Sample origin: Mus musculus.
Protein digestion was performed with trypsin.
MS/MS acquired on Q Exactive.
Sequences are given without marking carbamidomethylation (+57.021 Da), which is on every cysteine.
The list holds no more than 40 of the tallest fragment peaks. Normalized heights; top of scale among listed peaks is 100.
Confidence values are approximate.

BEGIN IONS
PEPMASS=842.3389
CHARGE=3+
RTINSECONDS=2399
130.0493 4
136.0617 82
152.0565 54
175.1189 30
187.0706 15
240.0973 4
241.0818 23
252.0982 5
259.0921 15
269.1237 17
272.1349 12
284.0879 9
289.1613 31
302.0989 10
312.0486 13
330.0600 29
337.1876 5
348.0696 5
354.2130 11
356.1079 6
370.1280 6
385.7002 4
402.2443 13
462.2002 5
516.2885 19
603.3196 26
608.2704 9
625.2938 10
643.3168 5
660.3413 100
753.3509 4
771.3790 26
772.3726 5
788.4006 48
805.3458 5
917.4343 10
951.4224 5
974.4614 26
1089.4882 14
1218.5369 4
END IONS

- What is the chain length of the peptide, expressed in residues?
  Its length is 22 residues.

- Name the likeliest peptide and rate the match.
  NGPLNES(ph)QEEEEDGEQGSNLNR (prob. 99%)

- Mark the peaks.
  * 660.3413 = y6
* 788.4006 = y7
* 289.1613 = y2
* 175.1189 = y1
* 771.3790 = y7-NH3
* 974.4614 = y9
* 603.3196 = y5
* 241.0818 = internal EE-H2O
* 516.2885 = y4
* 269.1237 = b3
* 259.0921 = internal EE
* 187.0706 = internal GE
* 1089.4882 = y10
* 402.2443 = y3
* 272.1349 = y2-NH3
* 625.2938 = b6
* 917.4343 = y8
* 302.0989 = internal EDG
* 608.2704 = b6-NH3
* 284.0879 = internal EDG-H2O
* 643.3168 = y6-NH3
* 951.4224 = b9-H3PO4
* 252.0982 = b3-NH3
* 385.7002 = y7-H2O++
* 1218.5369 = y11

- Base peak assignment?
  The peak at m/z 660.3413 is the ion y6, which here means the last 6 residues (GSNLNR), charge 1+.

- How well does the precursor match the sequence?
  The calculated m/z equals 842.3402; accordingly, the error equals -1.5 ppm.